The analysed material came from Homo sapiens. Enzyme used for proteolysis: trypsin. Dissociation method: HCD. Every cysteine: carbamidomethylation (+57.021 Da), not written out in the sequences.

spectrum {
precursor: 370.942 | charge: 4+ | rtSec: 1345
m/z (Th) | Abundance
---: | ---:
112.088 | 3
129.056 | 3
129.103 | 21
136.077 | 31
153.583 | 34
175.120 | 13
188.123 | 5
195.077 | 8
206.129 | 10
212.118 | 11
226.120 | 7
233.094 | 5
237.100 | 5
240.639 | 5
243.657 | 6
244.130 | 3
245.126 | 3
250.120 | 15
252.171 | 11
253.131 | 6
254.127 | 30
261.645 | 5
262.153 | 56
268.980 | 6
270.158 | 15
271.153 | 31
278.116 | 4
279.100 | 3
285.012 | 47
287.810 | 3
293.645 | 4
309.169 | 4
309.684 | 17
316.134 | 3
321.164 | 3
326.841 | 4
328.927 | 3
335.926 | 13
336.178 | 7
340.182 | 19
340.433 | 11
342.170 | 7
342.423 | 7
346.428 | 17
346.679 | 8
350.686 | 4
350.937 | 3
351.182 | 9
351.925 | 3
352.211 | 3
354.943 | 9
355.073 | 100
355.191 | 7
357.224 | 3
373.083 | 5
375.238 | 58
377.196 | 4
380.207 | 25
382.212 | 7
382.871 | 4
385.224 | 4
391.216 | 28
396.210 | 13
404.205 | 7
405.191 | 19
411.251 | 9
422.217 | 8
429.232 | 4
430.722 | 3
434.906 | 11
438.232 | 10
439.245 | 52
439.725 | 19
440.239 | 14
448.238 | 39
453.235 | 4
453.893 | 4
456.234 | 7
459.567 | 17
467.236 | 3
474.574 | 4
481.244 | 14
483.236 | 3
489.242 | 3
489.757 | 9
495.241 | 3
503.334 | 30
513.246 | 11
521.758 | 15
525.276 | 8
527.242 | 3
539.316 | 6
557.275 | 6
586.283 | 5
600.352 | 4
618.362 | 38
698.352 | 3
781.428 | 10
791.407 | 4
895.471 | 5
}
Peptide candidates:
- NRPAM[Oxidation]NYDKLSR, probability 0.99
Chemical formula: C61H101N21O20S; Theoretical neutral mass: 1479.7252 Da; Intensity explained: 52%; Backbone bonds with an ion: 11 of 11; Residues whose order the peaks leave open: none
Peak annotations:
ion	m/z
y1	175.120
y2	262.153
y3	375.238
y3^2+	188.123
y4	503.334
y4^2+	252.171
y5	618.362
y5^2+	309.684
y6	781.428
y6^2+	391.216
y7	895.471
y7^2+	448.238
y8^2+	521.758
y9^2+	557.275
y10^3+	404.205
y11^3+	456.234
b2	271.153
b4	439.245
b5	586.283
b5^2+	293.645
y2-NH3	245.126
y3-H2O	357.224
y4-NH3^2+	243.657
y5-H2O	600.352
y6-H2O^2+	382.212
y7-NH3^2+	439.725
y8-CH4SO^2+	489.757
y8-NH3^2+	513.246
y9-CH4SO^2+	525.276
b2-NH3	254.127
b3-NH3	351.182
b4-NH3	422.217
a4	411.251
p-CH4SO^4+	354.943
DK internal	244.130
NY-CO internal	250.120
NY internal	278.116
YD internal	279.100
PAM[Oxidation] internal	316.134
R-NH3 immonium	112.088
Y immonium	136.077
p-CH4SO^4+ isotope	355.191